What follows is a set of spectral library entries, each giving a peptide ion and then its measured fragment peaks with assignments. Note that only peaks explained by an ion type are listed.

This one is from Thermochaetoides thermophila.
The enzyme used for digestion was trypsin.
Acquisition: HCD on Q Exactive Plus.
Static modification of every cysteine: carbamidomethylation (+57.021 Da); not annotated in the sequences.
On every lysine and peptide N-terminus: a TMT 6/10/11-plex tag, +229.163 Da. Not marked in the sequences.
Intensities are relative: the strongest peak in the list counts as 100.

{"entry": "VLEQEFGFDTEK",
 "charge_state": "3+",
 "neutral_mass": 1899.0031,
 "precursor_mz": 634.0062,
 "data": [[102.055,8,"Imm-E"],[120.080,92,"Imm-F"],[177.102,11,"int FG-CO"],[205.096,9,"int FG"],[230.170,18,"cleaved tag"],[329.238,11,"b1"],[376.275,46,"y1"],[442.322,18,"b2"],[505.316,37,"y2"],[571.364,38,"b3"],[606.365,51,"y3"],[699.423,41,"b4"],[703.380,16,"y4-H2O"],[721.392,60,"y4"],[800.470,14,"a5"],[828.466,100,"b5"],[850.448,11,"y5-H2O"],[851.454,11,"y5-H2O iso1"],[868.460,12,"y5"],[907.471,19,"y6-H2O"],[925.481,30,"y6"],[975.533,20,"b6"],[1032.554,40,"b7"]]}
Match confidence: near certain

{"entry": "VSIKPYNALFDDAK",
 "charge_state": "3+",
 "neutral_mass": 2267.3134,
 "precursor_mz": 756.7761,
 "data": [[120.080,27,"Imm-F"],[136.075,18,"Imm-Y"],[230.170,100,"cleaved tag"],[329.238,18,"b1"],[376.275,86,"y1"],[443.808,36,"b4^2"],[447.311,94,"y2"],[562.337,30,"y3"],[630.889,37,"b7^2"],[666.408,49,"b8^2"],[677.365,24,"y4"],[722.952,38,"b9^2"],[751.102,21,"precursor-NH3^3"],[824.432,40,"y5"],[853.996,24,"b11^2"],[911.511,33,"b12^2"],[937.516,18,"y6"],[970.549,20,"y13^2"],[1382.719,22,"y10"]]}
Match confidence: near certain